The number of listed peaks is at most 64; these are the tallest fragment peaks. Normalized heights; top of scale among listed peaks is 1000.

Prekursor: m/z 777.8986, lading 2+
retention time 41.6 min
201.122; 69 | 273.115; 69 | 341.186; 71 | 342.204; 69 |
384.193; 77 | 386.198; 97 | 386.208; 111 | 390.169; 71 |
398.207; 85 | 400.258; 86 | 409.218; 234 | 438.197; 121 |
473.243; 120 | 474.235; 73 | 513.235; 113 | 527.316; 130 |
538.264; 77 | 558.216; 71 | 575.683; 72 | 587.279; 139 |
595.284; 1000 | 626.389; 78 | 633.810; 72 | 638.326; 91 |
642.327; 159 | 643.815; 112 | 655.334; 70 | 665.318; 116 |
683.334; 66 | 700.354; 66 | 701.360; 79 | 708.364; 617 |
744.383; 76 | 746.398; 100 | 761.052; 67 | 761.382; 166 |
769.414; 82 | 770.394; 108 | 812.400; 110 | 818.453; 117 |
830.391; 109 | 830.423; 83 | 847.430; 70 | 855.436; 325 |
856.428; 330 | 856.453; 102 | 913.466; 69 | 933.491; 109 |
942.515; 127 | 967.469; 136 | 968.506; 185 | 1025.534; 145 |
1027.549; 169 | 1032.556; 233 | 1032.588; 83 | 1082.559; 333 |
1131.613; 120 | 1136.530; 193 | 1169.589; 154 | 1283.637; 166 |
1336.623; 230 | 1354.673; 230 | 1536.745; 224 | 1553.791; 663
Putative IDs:
1) SLANSGGLFLGEAYR - 0.99
Modified residues: none
Precursor error: -0.7 ppm
Explained intensity: 47%
Organism: Caulobacter vibrioides
Residues whose order the peaks leave open: S1-L2, A13-R15
Fragment ions: 201.122 = b2, 386.208 = b4, 409.218 = y3, 473.243 = b5, 513.235 = b6-17, 538.264 = y4, 587.279 = b7, 595.284 = y5, 633.810 = y12-17(2+), 642.327 = y12(2+), 683.334 = b8-17, 700.354 = b8, 708.364 = y6, 830.391 = b9-17, 847.430 = b9, 855.436 = y7, 942.515 = b10-18, 968.506 = y8, 1025.534 = y9, 1082.559 = y10, 1169.589 = y11, 1283.637 = y12, 1354.673 = y13

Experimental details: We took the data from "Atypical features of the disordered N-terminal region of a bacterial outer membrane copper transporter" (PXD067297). Organism(s): Caulobacter vibrioides NA1000. The digesting enzyme was trypsin. The data come from timsTOF Pro.